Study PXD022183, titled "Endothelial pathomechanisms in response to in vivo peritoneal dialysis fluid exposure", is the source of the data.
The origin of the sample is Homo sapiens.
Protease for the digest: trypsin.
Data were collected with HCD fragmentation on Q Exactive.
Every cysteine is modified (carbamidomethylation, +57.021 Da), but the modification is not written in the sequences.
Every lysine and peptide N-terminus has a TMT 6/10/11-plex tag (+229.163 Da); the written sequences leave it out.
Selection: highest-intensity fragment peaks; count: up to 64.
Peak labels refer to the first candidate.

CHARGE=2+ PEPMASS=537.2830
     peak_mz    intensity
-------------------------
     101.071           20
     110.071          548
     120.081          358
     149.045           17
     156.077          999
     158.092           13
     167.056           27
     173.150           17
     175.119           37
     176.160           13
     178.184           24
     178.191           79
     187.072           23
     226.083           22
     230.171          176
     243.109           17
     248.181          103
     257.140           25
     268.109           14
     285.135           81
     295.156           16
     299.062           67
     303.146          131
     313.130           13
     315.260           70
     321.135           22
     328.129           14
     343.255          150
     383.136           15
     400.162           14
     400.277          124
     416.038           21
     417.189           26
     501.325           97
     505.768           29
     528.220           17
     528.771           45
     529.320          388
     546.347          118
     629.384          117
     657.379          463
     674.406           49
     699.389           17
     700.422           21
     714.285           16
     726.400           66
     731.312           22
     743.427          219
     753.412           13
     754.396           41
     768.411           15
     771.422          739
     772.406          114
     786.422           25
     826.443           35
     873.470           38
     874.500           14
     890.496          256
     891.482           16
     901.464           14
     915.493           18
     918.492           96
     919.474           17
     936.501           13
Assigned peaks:
| m/z | ion |
|---|---|
| 101.071 | imm(Q) |
| 110.071 | imm(H) |
| 120.081 | imm(F) |
| 156.077 | y1 |
| 187.072 | int(GE) |
| 230.171 | tag ion |
| 243.109 | int(QN) |
| 285.135 | y2-H2O |
| 303.146 | y2 |
| 315.260 | a1 |
| 343.255 | b1 |
| 400.162 | y3-NH3 |
| 400.277 | b2 |
| 417.189 | y3 |
| 501.325 | a3 |
| 528.220 | y4-NH3 |
| 528.771 | parent-NH3++ |
| 529.320 | b3 |
| 629.384 | a4 |
| 657.379 | b4 |
| 714.285 | y6-NH3 |
| 731.312 | y6 |
| 743.427 | a5 |
| 753.412 | b5-H2O |
| 754.396 | b5-NH3 |
| 771.422 | b5 |
| 890.496 | a6 |
| 901.464 | b6-NH3 |
| 918.492 | b6 |
Best candidate: LGEQNFH
Assignment confidence: 99%
Theoretical neutral mass: 1072.5504 Da; Matched intensity: 82%; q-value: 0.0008; Taxon: Homo sapiens; Neutral mass: 1072.551 Da